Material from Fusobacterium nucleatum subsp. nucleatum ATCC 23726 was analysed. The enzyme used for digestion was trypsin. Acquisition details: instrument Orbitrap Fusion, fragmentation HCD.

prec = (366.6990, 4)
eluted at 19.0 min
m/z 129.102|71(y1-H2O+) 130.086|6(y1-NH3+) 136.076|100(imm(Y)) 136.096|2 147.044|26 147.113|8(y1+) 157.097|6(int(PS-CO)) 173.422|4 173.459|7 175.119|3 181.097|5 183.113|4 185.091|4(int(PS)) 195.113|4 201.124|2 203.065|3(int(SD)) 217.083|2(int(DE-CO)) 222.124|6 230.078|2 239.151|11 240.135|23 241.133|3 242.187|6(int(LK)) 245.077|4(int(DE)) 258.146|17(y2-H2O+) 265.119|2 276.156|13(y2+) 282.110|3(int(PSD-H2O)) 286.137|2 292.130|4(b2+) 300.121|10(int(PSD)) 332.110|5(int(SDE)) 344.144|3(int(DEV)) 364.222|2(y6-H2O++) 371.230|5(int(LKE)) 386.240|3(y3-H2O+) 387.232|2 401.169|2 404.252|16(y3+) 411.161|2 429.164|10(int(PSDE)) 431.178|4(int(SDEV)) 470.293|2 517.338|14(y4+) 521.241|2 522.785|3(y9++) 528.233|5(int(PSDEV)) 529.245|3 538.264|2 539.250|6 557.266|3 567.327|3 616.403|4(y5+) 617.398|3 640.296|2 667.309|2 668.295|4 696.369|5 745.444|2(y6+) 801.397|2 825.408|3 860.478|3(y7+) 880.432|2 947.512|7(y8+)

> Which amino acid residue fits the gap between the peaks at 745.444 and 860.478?
Delta = 115.034; match: aspartate (D) (residue mass 115.027).

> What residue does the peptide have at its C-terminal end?
That is lysine (K).

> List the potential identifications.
{"YQKPSDEVLKEK": 0.99}

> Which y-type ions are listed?
y1, y2, y3, y4, y5, y6, y7, y8 and y9.

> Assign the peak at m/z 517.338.
Ion: y4+. m/z: 517.338. Corresponds to the last 4 residues (LKEK), charge 1+.